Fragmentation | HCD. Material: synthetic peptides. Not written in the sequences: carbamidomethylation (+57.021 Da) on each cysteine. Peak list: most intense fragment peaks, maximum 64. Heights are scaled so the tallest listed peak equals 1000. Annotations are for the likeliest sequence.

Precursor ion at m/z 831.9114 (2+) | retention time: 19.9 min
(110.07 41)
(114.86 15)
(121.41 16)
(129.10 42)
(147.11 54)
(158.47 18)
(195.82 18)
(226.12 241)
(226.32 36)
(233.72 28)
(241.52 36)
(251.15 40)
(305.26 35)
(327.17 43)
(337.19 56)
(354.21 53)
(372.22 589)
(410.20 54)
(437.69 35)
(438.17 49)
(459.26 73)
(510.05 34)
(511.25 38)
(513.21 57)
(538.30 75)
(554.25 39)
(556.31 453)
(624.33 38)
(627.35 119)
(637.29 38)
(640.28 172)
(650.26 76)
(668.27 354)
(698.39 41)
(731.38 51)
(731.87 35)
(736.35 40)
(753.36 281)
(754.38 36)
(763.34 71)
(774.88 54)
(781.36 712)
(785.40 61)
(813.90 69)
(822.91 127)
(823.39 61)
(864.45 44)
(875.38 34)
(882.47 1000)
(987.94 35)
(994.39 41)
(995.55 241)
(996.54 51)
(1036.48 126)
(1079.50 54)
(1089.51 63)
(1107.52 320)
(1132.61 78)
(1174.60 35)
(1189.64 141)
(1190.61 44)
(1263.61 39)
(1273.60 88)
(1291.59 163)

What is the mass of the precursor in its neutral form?
From (m/z − 1.00728) × 2 we get 1661.808 Da.

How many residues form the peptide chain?
A total of 19 residues.

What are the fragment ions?
y9+ 882.47, b10+ 781.36, y3+ 372.22, y5+ 556.31, b9+ 668.27, b14+ 1107.52, a10+ 753.36, y10+ 995.55, internal-PQ 226.12, a9+ 640.28, b16+ 1291.59, y12+ 1189.64, precursor-H2O++ 822.91, b13+ 1036.48, y6+ 627.35, b16-H2O+ 1273.60, y11+ 1132.61, b9-H2O+ 650.26, y5-H2O+ 538.30, y4+ 459.26, b10-H2O+ 763.34, b14-H2O+ 1089.51, b8-H2O+ 513.21, y17++ 774.88, y1+ 147.11, y3-H2O+ 354.21, y16++ 731.38, y9-H2O+ 864.45, internal-PSAA 327.17, y1-H2O+ 129.10, Imm-H 110.07, internal-HL 251.15, a16+ 1263.61, internal-PSAAPS 511.25, b16-H2O++ 637.29

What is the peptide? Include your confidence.
1) GGSGGSAGHLPSAAPSPQK (high, 99%)

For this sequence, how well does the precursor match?
Error -2.3 ppm vs. calculated m/z 831.9133.

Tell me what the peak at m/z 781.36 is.
Ion b10+ is the peak at m/z 781.36: the first 10 residues (GGSGGSAGHL), charge 1+.

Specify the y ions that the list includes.
y1, y3, y4, y5, y6, y9, y10, y11, y12, y16 and y17.